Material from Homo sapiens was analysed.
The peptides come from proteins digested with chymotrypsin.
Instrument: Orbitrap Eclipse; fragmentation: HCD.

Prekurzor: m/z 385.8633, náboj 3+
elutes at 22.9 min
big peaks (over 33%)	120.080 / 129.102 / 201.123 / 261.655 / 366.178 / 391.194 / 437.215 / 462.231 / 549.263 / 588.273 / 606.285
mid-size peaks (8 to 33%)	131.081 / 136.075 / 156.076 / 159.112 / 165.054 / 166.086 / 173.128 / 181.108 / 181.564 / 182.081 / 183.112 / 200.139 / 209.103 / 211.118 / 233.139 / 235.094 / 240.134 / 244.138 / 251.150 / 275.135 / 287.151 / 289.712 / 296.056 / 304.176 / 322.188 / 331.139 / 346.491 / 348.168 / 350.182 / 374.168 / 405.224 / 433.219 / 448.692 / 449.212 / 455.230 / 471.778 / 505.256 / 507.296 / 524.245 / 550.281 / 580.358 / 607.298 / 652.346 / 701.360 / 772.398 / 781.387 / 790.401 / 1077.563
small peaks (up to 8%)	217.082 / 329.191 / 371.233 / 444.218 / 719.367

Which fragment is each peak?
181.11: HA-CO internal
201.12: a2
209.10: HA internal
217.08: y2-H2O
235.09: y2
251.15: LH internal
275.14: y5++
322.19: LHA internal
329.19: ART internal
348.17: b3-H2O
366.18: b3
374.17: y3-NH3
391.19: y3
437.22: b4
444.22: y4-H2O
455.23: y9-H2O++
462.23: y4
549.26: y5
588.27: y6-H2O
606.29: y6
701.36: y7-H2O
719.37: y7
772.40: y8-H2O
790.40: y8

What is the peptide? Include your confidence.
DLHALGSARTD
Estimated confidence: 0.99
Other possibilities: none

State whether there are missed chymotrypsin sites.
Missed cleavages: 2; C-terminal to L2 and L5.

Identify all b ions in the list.
b3 and b4.